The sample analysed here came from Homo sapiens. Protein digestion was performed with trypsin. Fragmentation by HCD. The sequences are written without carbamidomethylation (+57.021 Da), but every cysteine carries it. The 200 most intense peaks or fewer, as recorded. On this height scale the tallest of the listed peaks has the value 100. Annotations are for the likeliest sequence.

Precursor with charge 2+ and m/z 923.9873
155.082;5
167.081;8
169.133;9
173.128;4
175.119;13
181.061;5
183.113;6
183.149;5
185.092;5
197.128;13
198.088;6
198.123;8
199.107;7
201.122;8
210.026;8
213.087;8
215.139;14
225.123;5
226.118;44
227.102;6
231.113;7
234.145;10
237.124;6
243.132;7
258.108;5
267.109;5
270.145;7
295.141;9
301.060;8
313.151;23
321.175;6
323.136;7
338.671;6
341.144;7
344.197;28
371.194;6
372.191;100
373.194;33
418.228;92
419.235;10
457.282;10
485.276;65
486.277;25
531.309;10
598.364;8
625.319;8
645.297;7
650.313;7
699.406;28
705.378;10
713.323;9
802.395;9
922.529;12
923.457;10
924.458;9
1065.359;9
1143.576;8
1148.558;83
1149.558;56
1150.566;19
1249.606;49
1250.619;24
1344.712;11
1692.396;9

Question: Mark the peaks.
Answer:
mz,ion
234.15,y2+ +SK
321.18,y3+ +S
418.23,y4+ +P
531.31,y5+ +L
705.38,y7+ +SS
1148.56,y11+
1249.61,y12+ +T
372.19,b3+ +[Gln->pyro-Glu]-QFI
485.28,b4+ +L
598.36,b5+ +L
699.41,b6+ +T
231.11,a2+
344.20,a3+
457.28,a4+
167.08,int PS-H2O
173.13,int SL-CO
183.11,int SL-H2O
185.09,int PS
197.13,int LT-H2O
198.12,int PQ-CO
199.11,int TP
201.12,int SL
215.14,int LT
226.12,int PQ
295.14,int PQS-H2O
313.15,int PQS
373.19,b3+ M+1
419.24,y4+ M+1
486.28,b4+ M+1
1149.56,y11+ M+1
1150.57,y11+ M+2
1250.62,y12+ M+1

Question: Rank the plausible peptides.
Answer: [Gln->pyro-Glu]-QFILLTPQSMSSLPSSK
How sure: confident, 99%

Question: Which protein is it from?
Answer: Structural maintenance of chromosomes protein 6 (SMC6, Q96SB8), residues 1044 to 1060.

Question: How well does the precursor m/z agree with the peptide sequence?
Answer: The calculated value is m/z 923.9846, and the resulting error is +2.9 ppm.

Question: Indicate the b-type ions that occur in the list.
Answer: b3, b4, b5 and b6.

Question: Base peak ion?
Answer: Ion b3+ is the peak at m/z 372.191: the first 3 residues (QFI), charge 1+.